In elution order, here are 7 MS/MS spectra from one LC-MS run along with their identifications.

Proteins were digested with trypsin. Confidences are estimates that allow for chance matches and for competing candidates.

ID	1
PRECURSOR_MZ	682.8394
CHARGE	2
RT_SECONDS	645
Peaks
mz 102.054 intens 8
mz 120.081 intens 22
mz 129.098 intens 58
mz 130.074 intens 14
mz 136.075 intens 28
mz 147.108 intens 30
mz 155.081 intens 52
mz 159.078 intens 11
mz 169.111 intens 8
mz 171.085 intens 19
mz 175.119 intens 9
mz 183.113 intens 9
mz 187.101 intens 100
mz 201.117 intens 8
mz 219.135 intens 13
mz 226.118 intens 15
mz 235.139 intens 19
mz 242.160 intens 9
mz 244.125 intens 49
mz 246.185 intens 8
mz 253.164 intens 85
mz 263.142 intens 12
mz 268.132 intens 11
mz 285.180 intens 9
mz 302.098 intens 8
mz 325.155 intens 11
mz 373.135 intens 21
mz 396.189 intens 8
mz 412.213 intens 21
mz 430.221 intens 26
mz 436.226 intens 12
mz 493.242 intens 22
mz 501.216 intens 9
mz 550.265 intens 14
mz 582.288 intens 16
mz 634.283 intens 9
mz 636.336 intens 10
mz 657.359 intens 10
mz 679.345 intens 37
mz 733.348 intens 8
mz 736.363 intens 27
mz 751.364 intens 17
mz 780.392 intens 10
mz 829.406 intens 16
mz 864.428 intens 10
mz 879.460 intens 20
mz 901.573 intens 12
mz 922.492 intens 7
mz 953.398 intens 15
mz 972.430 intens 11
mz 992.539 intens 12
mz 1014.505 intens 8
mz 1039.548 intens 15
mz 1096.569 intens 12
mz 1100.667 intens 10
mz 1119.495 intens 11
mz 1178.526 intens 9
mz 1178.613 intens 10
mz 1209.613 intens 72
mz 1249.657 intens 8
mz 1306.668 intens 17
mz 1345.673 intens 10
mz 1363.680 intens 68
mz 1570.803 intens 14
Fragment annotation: 246.185 (y2 +VK), 636.336 (y6), 751.364 (y7 +D), 879.460 (y8 +K), 992.539 (y9 +I), 1178.613 (y11 +GE), 1249.657 (y12 +A), 373.135 (b4), 972.430 (b10), 1119.495 (b11 +F), 733.348 (y7-H2O), 159.078 (a2), 102.054 (E immonium), 120.081 (F immonium)
Leading candidate: DAGEIKDDGAFVK (prob. 90%)
Precursor mass error: +1.7 ppm
Intensity explained: 14%

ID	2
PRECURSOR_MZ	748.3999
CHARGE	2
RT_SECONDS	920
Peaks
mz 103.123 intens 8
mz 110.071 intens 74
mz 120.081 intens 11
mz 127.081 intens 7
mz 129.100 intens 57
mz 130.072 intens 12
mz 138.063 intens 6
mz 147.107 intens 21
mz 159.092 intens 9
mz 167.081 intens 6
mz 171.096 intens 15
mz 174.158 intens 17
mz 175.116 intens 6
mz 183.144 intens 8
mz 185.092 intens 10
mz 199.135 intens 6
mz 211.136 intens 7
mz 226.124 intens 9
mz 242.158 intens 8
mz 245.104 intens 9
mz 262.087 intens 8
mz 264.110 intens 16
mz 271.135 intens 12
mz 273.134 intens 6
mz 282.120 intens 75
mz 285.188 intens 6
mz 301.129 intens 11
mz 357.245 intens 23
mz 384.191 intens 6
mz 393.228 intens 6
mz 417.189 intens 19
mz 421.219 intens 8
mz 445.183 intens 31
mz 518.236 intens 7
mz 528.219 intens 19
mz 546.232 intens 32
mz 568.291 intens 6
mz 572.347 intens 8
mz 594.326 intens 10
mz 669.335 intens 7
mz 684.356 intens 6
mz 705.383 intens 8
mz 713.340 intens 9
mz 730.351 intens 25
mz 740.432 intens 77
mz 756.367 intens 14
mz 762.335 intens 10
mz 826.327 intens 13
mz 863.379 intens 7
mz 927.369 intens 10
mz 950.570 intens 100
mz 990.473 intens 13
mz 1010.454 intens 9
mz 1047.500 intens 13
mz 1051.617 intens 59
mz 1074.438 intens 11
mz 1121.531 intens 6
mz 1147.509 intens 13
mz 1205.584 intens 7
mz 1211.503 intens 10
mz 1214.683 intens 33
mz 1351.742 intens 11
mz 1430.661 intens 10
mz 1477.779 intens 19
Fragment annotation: 572.347 (y6), 740.432 (y8 +PA), 950.570 (y10 +PI), 1051.617 (y11 +T), 1214.683 (y12 +Y), 1351.742 (y13 +H), 282.120 (b3 +SGH), 445.183 (b4 +Y), 546.232 (b5 +T), 756.367 (b7 +PI), 264.110 (b3-H2O), 528.219 (b5-H2O), 1121.531 (b12-H2O), 417.189 (a4), 518.236 (a5), 167.081 (internal SP-H2O), 185.092 (internal SP), 273.134 (internal HY-CO), 301.129 (internal HY), 384.191 (internal PAGAS), 110.071 (H immonium)
Leading candidate: SGHYTPIPAGASPLK (prob. 99%)
Precursor mass error: +1.4 ppm
Intensity explained: 56%

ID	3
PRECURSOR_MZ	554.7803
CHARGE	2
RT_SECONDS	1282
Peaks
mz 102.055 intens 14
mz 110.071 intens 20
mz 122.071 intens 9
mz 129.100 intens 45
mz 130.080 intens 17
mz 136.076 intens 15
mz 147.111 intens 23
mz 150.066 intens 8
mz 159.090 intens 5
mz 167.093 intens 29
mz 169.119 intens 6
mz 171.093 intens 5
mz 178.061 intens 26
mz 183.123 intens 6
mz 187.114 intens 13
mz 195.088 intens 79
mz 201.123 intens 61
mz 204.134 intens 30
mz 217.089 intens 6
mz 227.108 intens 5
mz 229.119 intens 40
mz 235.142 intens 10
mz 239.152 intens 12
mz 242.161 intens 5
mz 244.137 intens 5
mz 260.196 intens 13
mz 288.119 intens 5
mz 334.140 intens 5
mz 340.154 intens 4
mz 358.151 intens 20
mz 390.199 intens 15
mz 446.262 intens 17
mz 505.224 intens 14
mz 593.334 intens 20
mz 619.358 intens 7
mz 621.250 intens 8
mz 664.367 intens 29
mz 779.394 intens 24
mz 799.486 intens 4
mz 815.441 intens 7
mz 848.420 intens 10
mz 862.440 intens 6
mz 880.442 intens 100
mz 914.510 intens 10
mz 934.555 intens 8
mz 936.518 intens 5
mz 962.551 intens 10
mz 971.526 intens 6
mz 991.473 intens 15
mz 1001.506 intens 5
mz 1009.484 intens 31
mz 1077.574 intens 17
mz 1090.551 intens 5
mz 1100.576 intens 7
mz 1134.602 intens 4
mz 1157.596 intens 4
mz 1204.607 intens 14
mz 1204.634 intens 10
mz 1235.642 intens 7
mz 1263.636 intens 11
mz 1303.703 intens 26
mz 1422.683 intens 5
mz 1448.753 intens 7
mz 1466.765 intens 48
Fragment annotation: 147.111 (y1 +K), 260.196 (y2 +I), 446.262 (y4 +GE), 593.334 (y5 +F), 664.367 (y6 +A), 779.394 (y7 +D), 390.199 (y7^2+), 880.442 (y8 +T), 1009.484 (y9 +E), 229.119 (b2 +VE), 991.473 (y9-H2O), 201.123 (a2), 288.119 (internal TDA), 334.140 (internal DAF), 102.055 (E immonium)
Leading candidate: VETDAFGEIK (prob. 99%)
Precursor mass error: +1.1 ppm
Intensity explained: 39%

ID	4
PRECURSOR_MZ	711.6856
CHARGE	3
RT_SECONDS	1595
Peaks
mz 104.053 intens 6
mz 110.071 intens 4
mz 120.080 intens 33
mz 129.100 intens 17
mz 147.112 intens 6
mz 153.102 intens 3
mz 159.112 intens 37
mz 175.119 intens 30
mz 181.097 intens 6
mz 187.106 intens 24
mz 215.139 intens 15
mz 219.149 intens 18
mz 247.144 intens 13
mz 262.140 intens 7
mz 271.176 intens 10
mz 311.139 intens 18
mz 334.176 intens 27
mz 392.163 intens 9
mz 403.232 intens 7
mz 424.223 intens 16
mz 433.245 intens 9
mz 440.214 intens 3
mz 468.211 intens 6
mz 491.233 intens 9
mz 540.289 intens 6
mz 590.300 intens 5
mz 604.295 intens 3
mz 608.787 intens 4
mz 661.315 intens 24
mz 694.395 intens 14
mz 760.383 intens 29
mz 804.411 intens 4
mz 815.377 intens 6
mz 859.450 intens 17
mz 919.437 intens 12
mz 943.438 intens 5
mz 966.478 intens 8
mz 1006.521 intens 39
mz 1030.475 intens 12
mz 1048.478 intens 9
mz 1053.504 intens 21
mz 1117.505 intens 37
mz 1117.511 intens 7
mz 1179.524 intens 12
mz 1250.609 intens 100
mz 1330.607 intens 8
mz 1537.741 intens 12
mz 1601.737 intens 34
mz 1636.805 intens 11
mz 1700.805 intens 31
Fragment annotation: 175.119 (y1 +R), 403.232 (y3 +EV), 540.289 (y4 +H), 815.377 (y6 +QM[+15.9949]), 943.438 (y7 +Q), 1030.475 (y8 +S), 1117.505 (y9 +S), 608.787 (y10^2+ +V), 1330.607 (y11 +N), 1601.737 (y14 +GVD), 1700.805 (y15 +V), 187.106 (b2 +SV), 334.176 (b3 +F), 433.245 (b4 +V), 966.478 (y8-CH4SO), 1053.504 (y9-CH4SO), 1537.741 (y14-CH4SO), 1636.805 (y15-CH4SO), 159.112 (a2), 219.149 (internal VF-CO), 247.144 (internal VF), 104.053 (M immonium), 110.071 (H immonium), 120.080 (F immonium)
Leading candidate: SVFVVGVDNVSSQQM[+15.9949]HEVR (prob. 99%)
Precursor mass error: +1.4 ppm
Intensity explained: 50%

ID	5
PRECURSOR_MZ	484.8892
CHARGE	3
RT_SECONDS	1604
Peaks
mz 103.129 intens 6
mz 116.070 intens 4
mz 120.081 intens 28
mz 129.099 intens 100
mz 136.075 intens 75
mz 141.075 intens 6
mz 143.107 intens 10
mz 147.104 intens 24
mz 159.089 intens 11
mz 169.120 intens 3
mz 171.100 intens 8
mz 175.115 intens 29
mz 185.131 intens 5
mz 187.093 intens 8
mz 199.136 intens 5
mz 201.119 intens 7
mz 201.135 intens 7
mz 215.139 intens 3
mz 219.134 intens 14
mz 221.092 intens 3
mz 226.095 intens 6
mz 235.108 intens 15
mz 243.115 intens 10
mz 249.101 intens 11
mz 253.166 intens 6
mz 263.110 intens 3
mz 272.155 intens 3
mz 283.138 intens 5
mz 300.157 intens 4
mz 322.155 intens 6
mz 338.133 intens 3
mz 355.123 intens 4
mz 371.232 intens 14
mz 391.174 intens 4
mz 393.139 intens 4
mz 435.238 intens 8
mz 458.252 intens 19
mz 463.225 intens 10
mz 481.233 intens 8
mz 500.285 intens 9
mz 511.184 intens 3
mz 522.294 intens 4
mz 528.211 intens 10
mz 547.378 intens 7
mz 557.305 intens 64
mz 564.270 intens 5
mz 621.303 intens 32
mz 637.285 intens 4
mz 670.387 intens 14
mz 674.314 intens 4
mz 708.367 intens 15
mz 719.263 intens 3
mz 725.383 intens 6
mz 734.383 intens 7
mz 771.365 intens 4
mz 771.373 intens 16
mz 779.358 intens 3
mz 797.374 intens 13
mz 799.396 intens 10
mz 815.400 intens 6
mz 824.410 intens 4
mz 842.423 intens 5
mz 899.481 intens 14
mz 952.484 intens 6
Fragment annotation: 322.155 (y2 +M[+15.9949]R), 435.238 (y3 +I), 564.270 (y4 +E), 621.303 (y5 +G), 734.383 (y6 +L), 393.139 (b4), 719.263 (b6 +YY), 557.305 (y5-CH4SO), 670.387 (y6-CH4SO), 221.092 (a2), 136.075 (Y immonium)
Leading candidate: M[+15.9949]TSGYYLGEIM[+15.9949]R (prob. 99%)
Precursor mass error: +2.3 ppm
Intensity explained: 29%

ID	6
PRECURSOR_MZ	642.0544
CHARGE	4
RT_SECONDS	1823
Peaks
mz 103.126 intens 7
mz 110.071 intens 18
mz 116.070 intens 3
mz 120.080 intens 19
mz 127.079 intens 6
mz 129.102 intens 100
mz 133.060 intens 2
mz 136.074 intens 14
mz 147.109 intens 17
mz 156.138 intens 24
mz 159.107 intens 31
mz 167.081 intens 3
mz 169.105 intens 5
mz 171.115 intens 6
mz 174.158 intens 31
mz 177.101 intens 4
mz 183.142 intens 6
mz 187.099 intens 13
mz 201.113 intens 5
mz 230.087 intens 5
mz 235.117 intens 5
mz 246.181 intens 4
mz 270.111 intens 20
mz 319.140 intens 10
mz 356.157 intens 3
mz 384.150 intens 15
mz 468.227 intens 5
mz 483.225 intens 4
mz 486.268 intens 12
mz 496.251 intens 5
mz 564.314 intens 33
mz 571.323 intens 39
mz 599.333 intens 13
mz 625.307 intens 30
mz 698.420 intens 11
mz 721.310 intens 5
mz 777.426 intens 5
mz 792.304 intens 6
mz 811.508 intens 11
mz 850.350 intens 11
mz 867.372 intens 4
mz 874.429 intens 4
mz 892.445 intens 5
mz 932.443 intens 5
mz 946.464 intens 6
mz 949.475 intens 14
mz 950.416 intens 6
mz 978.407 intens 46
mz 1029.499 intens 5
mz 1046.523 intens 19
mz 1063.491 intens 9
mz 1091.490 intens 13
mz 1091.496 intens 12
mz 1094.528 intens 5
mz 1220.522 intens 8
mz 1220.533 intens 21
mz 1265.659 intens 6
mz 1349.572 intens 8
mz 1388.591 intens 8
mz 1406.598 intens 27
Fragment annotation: 246.181 (y2 +VK), 564.314 (y5 +GFN), 777.426 (y7 +NV), 892.445 (y8 +D), 949.475 (y9 +G), 1046.523 (y10 +P), 721.310 (b6), 850.350 (b7 +E), 978.407 (b8 +Q), 1091.496 (b9 +L), 1220.533 (b10 +E), 1349.572 (b11 +E), 1406.598 (b12 +G), 129.102 (y1-H2O), 874.429 (y8-H2O), 932.443 (y9-NH3), 1029.499 (y10-NH3), 1388.591 (b12-H2O), 950.416 (a8), 1063.491 (a9), 319.140 (internal GFN), 384.150 (internal PGDN), 110.071 (H immonium), 120.080 (F immonium)
Leading candidate: SVEMHHEQLEEGLPGDNVGFNVK (prob. 99%)
Precursor mass error: -3.1 ppm
Intensity explained: 51%

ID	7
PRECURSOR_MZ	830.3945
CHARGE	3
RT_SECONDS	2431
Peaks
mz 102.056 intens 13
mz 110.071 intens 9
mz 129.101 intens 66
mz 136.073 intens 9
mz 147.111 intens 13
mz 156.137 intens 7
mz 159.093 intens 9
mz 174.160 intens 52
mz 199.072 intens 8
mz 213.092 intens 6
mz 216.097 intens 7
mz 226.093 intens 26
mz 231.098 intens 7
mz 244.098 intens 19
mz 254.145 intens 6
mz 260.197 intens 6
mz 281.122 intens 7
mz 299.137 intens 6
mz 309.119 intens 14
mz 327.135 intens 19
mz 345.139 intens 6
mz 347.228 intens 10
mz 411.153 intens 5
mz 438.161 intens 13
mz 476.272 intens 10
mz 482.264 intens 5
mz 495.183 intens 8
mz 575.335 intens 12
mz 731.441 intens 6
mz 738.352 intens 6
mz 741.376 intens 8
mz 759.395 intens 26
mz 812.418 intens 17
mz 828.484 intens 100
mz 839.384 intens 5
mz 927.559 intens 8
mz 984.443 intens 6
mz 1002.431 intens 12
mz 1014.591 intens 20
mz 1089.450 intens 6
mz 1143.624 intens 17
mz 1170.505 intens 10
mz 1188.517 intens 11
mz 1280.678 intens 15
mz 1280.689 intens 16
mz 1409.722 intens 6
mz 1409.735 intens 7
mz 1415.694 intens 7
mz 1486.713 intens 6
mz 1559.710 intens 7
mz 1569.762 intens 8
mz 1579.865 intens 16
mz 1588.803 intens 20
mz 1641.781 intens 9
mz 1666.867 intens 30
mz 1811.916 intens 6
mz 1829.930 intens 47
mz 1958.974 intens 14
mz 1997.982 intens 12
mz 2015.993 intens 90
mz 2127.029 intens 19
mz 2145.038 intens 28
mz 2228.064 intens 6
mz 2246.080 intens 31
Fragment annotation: 147.111 (y1 +K), 260.197 (y2 +L), 347.228 (y3 +S), 476.272 (y4 +E), 575.335 (y5 +V), 731.441 (y7 +GV), 828.484 (y8 +P), 927.559 (y9 +V), 1014.591 (y10 +S), 1143.624 (y11 +E), 1280.689 (y12 +H), 1409.722 (y13 +E), 1666.867 (y16 +SGL), 1829.930 (y17 +Y), 1958.974 (y18 +E), 2015.993 (y19 +G), 2145.038 (y20 +E), 2246.080 (y21 +T), 345.139 (b3 +ENT), 129.101 (y1-H2O), 1811.916 (y17-H2O), 1997.982 (y19-H2O), 2127.029 (y20-H2O), 2228.064 (y21-H2O), 327.135 (b3-H2O), 102.056 (a1), 216.097 (a2), 231.098 (internal TE), 482.264 (internal PGVVE), 110.071 (H immonium)
Leading candidate: ENTEGEYSGLEHESVPGVVESLK (prob. 99%)
Precursor mass error: +0.5 ppm
Intensity explained: 62%